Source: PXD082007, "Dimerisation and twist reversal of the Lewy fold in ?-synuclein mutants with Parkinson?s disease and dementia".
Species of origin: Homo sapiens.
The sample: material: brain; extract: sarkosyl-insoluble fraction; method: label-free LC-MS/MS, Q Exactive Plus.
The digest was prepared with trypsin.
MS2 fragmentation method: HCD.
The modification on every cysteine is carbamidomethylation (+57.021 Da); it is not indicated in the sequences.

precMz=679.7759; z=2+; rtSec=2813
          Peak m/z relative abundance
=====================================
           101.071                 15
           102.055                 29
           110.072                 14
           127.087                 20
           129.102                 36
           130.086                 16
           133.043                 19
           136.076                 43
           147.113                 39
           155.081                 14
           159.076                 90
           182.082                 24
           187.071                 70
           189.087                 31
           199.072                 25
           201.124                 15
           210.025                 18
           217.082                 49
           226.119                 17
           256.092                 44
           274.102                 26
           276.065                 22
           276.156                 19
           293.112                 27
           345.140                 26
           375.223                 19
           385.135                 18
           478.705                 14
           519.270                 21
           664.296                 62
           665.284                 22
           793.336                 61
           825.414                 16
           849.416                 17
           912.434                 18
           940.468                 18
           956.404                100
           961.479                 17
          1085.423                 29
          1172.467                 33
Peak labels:
- y1 +K, 147.113
- y2 +E, 276.156
- y3 +V, 375.223
- y5 +CE, 664.296
- y6 +E, 793.336
- y7 +Y, 956.404
- y7++, 478.705
- y9 +SE, 1172.467
- b2 +DA, 187.071
- b3 +S, 274.102
- y1-H2O, 129.102
- y1-NH3, 130.086
- b3-H2O, 256.092
- b4-H2O, 385.135
- a2, 159.076
- internal SE-CO, 189.087
- internal SE-H2O, 199.072
- internal SE, 217.082
- internal EY, 293.112
- imm(E), 102.055
- imm(C(cam)), 133.043
- imm(Y), 136.076
First choice: DASEYECEVEK
Estimated confidence: 99%
Formula: C55H83N13O25S | Monoisotopic mass: 1357.5344 Da | Mass error: +2.1 ppm | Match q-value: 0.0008 | Protein: Band 4.1-like protein 1 (EPB41L1, Q9H4G0) | Taxon: Homo sapiens | Termini: one end was not made by the enzyme